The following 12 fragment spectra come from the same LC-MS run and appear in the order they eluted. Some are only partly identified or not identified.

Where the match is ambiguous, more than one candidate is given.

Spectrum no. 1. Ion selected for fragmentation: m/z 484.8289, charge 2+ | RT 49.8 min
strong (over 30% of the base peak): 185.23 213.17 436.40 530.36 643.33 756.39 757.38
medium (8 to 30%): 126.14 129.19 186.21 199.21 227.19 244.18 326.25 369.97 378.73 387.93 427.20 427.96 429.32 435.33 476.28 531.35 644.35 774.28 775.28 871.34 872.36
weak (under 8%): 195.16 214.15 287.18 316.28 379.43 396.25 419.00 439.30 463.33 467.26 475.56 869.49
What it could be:
* VLLLTGKPK, very strong
Modified residues: none
Protein: Sister chromatid cohesion protein PDS5 homolog A (Pds5a, Q6A026)
Taxon: Mus musculus
Stretches of unproven order: G6-K7, P8-K9
Explained peaks: y(1)-18 (129.19), a(2) (185.23), b(2)-18 (195.16), b(2) (213.17), y(2)-17 (227.19), y(2) (244.18), b(3) (326.25), y(7)-18^2+ (369.97), y(7)^2+ (378.73), y(4) (429.32), y(8)^2+ (435.33), b(4) (439.30), y(5) (530.36), y(5) 13C (531.35), y(6) (643.33), y(6) 13C (644.35), y(7) (756.39), y(7) 13C (757.38), y(8) (869.49)

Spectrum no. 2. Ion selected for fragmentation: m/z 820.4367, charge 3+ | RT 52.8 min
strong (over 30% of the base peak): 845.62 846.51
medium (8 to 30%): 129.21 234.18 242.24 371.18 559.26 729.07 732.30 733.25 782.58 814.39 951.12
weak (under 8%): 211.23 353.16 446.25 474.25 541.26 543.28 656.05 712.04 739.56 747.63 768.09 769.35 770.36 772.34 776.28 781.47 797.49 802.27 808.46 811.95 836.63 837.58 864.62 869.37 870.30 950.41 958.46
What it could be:
* LKESTPIPPAAENKLHPASGADSK as its M+1 isotope, strong
* LKESTPIPPAAEN[Deamidated]KLHPASGADSK, very weak
Modified residues: none
Stretches of unproven order: S4-T5, P6-I7, P8-L15, P17-D22, S23-K24
Explained peaks, taking the likeliest candidate: y(2) (234.18), b(2) (242.24), b(3)-18 (353.16), b(3) (371.18), b(5)-18 (541.26), b(5) (559.26), y(8) (732.30), y(8) 13C (733.25), b(7) (769.35), b(7) 13C (770.36), y(23)^3+ (782.58), precursor-18^3+ (814.39), y(17)^2+ (845.62), y(9) (869.37), y(9) 13C (870.30), y(19)^2+ (950.41)

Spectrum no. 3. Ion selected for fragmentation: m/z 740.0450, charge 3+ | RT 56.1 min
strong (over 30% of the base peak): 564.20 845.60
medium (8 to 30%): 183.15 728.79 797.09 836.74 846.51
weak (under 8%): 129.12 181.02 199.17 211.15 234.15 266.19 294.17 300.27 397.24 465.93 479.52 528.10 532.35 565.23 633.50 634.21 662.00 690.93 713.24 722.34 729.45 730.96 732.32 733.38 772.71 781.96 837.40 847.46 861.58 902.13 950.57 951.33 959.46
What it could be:
* ESTPIPPAAENKLHPASGADSK as its M+1 isotope, strong
Modified residues: none
Stretches of unproven order: E1-T3, A8-H14, P15-A16, S17-D20, S21-K22
Explained peaks: y(1)-18 (129.12), y(2) (234.15), b(5) (528.10), y(6) (564.20), y(6) 13C (565.23), b(7) (722.34), y(8) (732.32), y(8) 13C (733.38), y(16)^2+ (797.09), y(17)-18^2+ or y(17)-17^2+ (836.74), y(17)^2+ (845.60), y(18)^2+ (902.13), y(19)^2+ (950.57)

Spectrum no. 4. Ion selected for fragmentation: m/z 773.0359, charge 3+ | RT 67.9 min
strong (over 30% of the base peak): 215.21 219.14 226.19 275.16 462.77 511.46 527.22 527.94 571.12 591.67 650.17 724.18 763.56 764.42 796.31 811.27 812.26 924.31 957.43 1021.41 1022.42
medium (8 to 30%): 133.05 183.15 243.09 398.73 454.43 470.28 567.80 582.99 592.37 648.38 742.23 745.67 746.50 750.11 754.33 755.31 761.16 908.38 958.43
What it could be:
* GGC[Carbamidomethyl]PKAPQQEELPLSSDM[Oxidation]VEK as its M+1 isotope, strong
Modified residues: carbamidomethylation on C3 and oxidation on M18
Stretches of unproven order: G1-A6, P7-Q8, Q9-E10, P13-L14, S16-K21
Explained peaks: b(8)^2+ (398.73), b(9)^2+ or y(8)^2+ (462.77), b(10)^2+ (527.22), y(10)^2+ (567.80), b(6) (571.12), b(11)^2+ (591.67), b(12)^2+ (648.38), b(7)-18 (650.17), y(6) (724.18), y(13)^2+ (761.16), b(8) (796.31), y(7) (811.27), y(7) 13C (812.26), y(8) or b(9) (924.31), y(9) (1021.41), y(9) 13C (1022.42)

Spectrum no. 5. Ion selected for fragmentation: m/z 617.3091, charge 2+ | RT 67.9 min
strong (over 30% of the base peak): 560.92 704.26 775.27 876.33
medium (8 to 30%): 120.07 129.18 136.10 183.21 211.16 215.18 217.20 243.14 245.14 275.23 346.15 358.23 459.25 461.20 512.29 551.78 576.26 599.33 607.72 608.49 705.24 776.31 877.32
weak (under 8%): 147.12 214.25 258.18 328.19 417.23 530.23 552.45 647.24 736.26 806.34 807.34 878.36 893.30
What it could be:
* LPFTAGAN[Deamidated]GEQK, very strong
Modified residues: deamidation on N8
Stretches of unproven order: G9-E10
Explained peaks: Imm-F (120.07), y(1) (147.12), a(2) (183.21), b(2) (211.16), y(2)-17 (258.18), y(2) (275.23), b(3) (358.23), b(4) (459.25), y(4) (461.20), b(5)-18 (512.29), b(5) (530.23), y(11)-18^2+ (551.78), y(11)^2+ (560.92), y(5) (576.26), precursor-18^2+ (608.49), y(6) (647.24), y(7) (704.26), y(7) 13C (705.24), y(8) (775.27), y(8) 13C (776.31), y(9) (876.33), y(9) 13C (877.32)

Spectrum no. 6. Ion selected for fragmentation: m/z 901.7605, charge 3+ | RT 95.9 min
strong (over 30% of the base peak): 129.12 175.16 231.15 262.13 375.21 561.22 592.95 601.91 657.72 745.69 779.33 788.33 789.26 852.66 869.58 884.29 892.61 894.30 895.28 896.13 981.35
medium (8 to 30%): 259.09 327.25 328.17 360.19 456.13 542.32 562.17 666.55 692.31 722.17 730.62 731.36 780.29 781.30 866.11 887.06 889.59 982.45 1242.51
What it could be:
* KVVEGM[Oxidation]QLSLTEESSSSDSMWLSR as its M+1 isotope, very strong
Modified residues: oxidation on M6
Stretches of unproven order: K1-V3, G5-Q7, L8-T11
Explained peaks: y(1) (175.16), y(2) (262.13), b(3) (327.25), y(3) (375.21), b(4) (456.13), b(10)-18^2+ (542.32), y(4) (561.22), y(4) 13C (562.17), b(11)^2+ (601.91), b(12)^2+ (666.55), y(5) (692.31), b(13)^2+ (730.62), y(6) (779.33), y(6) 13C (780.29), b(7) (788.33), b(7) 13C (789.26), y(7) (894.30), y(7) 13C (895.28), y(8) (981.35), y(8) 13C (982.45), y(11) (1242.51)

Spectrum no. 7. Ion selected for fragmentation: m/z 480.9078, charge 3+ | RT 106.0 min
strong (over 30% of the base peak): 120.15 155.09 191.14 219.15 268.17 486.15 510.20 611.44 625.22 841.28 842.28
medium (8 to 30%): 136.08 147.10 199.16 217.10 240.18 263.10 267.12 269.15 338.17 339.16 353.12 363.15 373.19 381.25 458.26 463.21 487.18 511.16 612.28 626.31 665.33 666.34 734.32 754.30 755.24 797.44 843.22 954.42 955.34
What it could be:
* AFPGIISEDFSEK as its M+1 isotope, very strong
Modified residues: none
Stretches of unproven order: A1-F2, P3-G4, S11-E12
Explained peaks: Imm-F (120.15), y(1) (147.10), a(2) (191.14), b(2) (219.15), y(3) (363.15), b(4) (373.19), a(5) (458.26), b(5) (486.15), y(4) (510.20), y(4) 13C (511.16), y(11)^2+ (611.44), y(5) (625.22), y(5) 13C (626.31), y(6) (754.30), y(6) 13C (755.24), y(7) (841.28), y(7) 13C (842.28), y(8) (954.42), y(8) 13C (955.34)

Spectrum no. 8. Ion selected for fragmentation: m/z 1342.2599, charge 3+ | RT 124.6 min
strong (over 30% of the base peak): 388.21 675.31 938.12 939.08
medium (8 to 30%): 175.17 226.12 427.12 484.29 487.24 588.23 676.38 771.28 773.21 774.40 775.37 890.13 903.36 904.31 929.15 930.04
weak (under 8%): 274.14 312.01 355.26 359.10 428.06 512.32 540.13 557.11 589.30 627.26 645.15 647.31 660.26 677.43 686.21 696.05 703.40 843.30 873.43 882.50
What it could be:
* ENDSSEEVDVFQGSSPVDDIPQEETEEEEVSTVNVR as its M+1 isotope, strong
Modified residues: none
Stretches of unproven order: E1-D3, S4-V8, D9-I20, P21-E28
Explained peaks: y(1) (175.17), b(2)-18 (226.12), y(2) (274.14), b(3) (359.10), y(3) (388.21), y(4) (487.24), y(5) (588.23), y(5) 13C (589.30), b(6)-17 (645.15), y(6) (675.31), y(6) 13C (676.38), b(7)-18 (773.21), y(7) (774.40), y(7) 13C (775.37), b(8) (890.13), y(8) (903.36), y(16)^2+ (938.12)

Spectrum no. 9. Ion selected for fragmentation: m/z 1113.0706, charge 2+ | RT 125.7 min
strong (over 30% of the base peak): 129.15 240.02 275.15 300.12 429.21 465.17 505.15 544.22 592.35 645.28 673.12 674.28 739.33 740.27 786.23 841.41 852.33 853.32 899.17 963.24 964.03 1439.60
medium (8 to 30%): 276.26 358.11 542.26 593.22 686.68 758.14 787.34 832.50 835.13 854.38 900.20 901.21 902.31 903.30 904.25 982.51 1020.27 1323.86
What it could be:
* ADIEDELDKTIELFSTEKK as its M+1 isotope, very strong
Modified residues: none
Stretches of unproven order: A1-I3, K9-E12, T16-E17
Explained peaks: y(2) (275.15), b(3) (300.12), b(4) (429.21), y(4) (505.15), b(5) (544.22), y(5) (592.35), y(5) 13C (593.22), a(6) (645.28), b(6) (673.12), b(12)^2+ (686.68), y(6) (739.33), a(7) (758.14), b(7) (786.23), b(7) 13C (787.34), y(14)^2+ (841.41), y(7) (852.33), b(8) (901.21), b(8) 13C (902.31), y(16)^2+ (963.24), y(11) (1323.86)

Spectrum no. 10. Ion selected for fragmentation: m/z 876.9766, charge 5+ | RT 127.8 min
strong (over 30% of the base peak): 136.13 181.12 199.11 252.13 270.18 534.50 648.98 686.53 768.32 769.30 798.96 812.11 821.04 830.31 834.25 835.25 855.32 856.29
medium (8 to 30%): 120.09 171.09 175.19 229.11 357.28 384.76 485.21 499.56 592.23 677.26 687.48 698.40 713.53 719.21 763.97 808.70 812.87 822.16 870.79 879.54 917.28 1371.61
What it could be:
* TPSC[Carbamidomethyl]SADDYADLVFDC[Carbamidomethyl]ADSQHSTPVPTAPTSAC[Carbamidomethyl]SPSFFDR as its M+1 isotope, strong
Modified residues: carbamidomethylation on C4, carbamidomethylation on C16 and carbamidomethylation on C33
Stretches of unproven order: T1-P2, S3-D7, Y9-D11, F14-V25, P26-A28, P29-C33, P35-D39
Explained peaks: Imm-F (120.09), Imm-Y (136.13), a(2) (171.09), y(1) (175.19), b(2)-18 (181.12), b(2) (199.11), y(6)^2+ (384.76), b(11)^2+ (592.23), b(12)^2+ (648.98), y(12)^2+ (686.53), b(13)^2+ (698.40), b(7) (719.21), y(6) (768.32), y(6) 13C (769.30), y(15)^2+ (821.04), b(8) (834.25), b(8) 13C (835.25), y(7) (855.32), y(7) 13C (856.29), y(12) (1371.61)

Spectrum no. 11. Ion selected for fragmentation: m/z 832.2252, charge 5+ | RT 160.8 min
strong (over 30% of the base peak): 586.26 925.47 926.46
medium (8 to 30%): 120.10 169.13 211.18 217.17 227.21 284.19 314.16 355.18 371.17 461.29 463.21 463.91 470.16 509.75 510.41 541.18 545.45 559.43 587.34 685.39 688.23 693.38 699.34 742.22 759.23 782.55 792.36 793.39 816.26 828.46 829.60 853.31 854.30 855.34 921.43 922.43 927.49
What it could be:
* GLSHLGQVEPVPWADAFAGPEDDLDLGPFSLPELPLQTK as its M+1 isotope, strong
Modified residues: none
Stretches of unproven order: G1-Q7, P12-A16, F17-G27, P28-L31, P35-K39
Explained peaks: Imm-F (120.10), b(9)^2+ (461.29), y(8)^2+ (463.21), b(10)^2+ (509.75), b(11)^2+ (559.43), y(5) (586.26), y(12)^2+ (685.39), b(7) (693.38), y(6) (699.34), b(8) (792.36), b(8) 13C (793.39), y(7) (828.46), b(16)^2+ (829.60), b(9) (921.43), b(9) 13C (922.43), y(8) (925.47), y(8) 13C (926.46)

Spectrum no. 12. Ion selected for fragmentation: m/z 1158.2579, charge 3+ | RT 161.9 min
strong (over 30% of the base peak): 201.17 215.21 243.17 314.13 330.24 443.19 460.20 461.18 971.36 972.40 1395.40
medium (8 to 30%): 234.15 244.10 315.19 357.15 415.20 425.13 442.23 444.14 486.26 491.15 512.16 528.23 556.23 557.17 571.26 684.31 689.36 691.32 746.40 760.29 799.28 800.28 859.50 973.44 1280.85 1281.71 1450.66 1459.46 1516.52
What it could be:
* IEAELQDIC[Carbamidomethyl]NDVLELLDKYLIPNATQPESK as its M+1 isotope, moderate
* IEAELQDIC[Carbamidomethyl]NDVLELLDKYLIPN[Deamidated]ATQPESK, very weak
Explained peaks, taking the likeliest candidate: a(2) (215.21), y(2) (234.15), b(2) (243.17), b(3) (314.13), a(4) (415.20), b(4)-18 (425.13), y(4)-18 (442.23), b(4) (443.19), b(4) 13C (444.14), y(4) (460.20), y(4) 13C (461.18), y(9)^2+ (486.26), a(5) (528.23), b(5) (556.23), y(5)-17 (571.26), b(6) (684.31), y(6) (689.36), y(18)^3+ (691.32), y(7) (760.29), b(7) (799.28), b(7) 13C (800.28), y(9) (971.36), y(9) 13C (972.40), y(22)^2+ (1280.85)

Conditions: Proteolytic enzyme: trypsin. Frag. method: HCD. Low-resolution MS/MS; allow 0.5 m/z on fragment masses.